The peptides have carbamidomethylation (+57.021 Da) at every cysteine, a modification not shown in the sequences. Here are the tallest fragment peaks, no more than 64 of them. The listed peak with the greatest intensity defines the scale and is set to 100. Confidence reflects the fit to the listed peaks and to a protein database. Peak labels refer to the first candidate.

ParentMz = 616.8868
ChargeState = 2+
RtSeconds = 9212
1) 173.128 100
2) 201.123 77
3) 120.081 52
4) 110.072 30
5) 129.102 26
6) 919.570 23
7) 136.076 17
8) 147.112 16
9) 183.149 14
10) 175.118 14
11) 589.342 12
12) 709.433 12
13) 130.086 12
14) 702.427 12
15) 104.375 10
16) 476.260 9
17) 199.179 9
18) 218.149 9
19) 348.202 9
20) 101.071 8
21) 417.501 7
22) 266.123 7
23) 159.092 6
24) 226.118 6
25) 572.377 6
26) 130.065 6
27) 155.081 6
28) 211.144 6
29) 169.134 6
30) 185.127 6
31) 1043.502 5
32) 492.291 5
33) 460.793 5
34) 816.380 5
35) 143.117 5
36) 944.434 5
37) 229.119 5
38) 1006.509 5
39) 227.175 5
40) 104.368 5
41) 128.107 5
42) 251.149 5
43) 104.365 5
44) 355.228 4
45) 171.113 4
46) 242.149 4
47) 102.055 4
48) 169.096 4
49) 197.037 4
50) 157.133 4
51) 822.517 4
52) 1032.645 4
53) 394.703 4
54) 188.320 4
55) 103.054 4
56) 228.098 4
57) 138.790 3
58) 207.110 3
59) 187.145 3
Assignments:
147.112,y1 +K
218.149,y2 +A
572.377,y5 +QLL
709.433,y6 +H
822.517,y7 +L
919.570,y8 +P
1032.645,y9 +L
201.123,b2 +SI
129.102,y1-H2O
130.086,y1-NH3
173.128,a2
157.133,LA-CO internal
183.149,LP-CO internal
185.127,LA internal
199.179,IL-CO internal
211.144,LP internal
227.175,IL internal
242.149,QL internal
251.149,LH internal
266.123,HQ internal
348.202,PLH internal
476.260,PLHQ internal
492.291,LHQL internal
589.342,PLHQL internal
702.427,PLHQLL internal
101.071,imm(Q)
110.072,imm(H)
Putative peptide: SILPLHQLLAK
Estimated confidence: secure
Elemental formula: C58H101N15O14
Theoretical neutral mass: 1231.7652 Da
Intensity explained: 66%
Backbone bonds with an ion: 7 of 10
Source protein: sn-glycerol-3-phosphate-binding periplasmic protein UgpB (ugpB, A0A0H3LQK4)
Location: 114-124
Species: Bordetella bronchiseptica
Measured neutral mass: 1231.759 Da
Stretches of unproven order: S1-I2, Q7-L9

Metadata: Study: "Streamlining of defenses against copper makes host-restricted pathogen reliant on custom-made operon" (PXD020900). The sample material stems from Bordetella bronchiseptica. Recorded for this sample: material: cells; medium: Stainer-Scholte medium. The protein sample was treated with trypsin for digestion. Mass spectrometer: Q Exactive.